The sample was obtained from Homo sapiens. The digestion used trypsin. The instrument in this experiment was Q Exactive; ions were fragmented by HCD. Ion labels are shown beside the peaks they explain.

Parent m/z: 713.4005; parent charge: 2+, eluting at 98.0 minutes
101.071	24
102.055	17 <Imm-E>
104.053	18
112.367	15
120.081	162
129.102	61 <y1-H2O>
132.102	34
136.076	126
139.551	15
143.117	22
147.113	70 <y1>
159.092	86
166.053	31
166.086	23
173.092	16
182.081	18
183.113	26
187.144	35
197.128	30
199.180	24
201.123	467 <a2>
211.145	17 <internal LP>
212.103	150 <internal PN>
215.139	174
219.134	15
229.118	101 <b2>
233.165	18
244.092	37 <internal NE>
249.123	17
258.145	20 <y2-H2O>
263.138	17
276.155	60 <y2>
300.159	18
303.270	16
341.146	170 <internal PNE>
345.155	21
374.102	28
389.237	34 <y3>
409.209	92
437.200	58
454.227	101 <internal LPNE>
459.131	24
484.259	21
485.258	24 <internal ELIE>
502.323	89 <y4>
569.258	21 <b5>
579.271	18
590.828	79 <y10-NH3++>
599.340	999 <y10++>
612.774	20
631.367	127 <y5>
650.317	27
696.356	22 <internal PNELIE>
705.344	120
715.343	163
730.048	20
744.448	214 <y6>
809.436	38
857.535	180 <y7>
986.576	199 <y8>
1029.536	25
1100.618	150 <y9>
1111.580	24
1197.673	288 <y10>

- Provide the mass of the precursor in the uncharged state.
  The expression (m/z − 1.00728) × 2 evaluates to 1424.786 Da.

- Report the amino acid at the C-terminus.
  K (lysine).

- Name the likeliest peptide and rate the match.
  DLPNELIELLEK
Reliability: 0.99

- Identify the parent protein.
  Clathrin heavy chain 2 (CLTCL1, P53675), residues 999 to 1010; the same sequence is also encoded elsewhere (other genes: 1).

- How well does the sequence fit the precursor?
  The theoretical value, m/z 713.3954, yields a relative error of +7.1 ppm.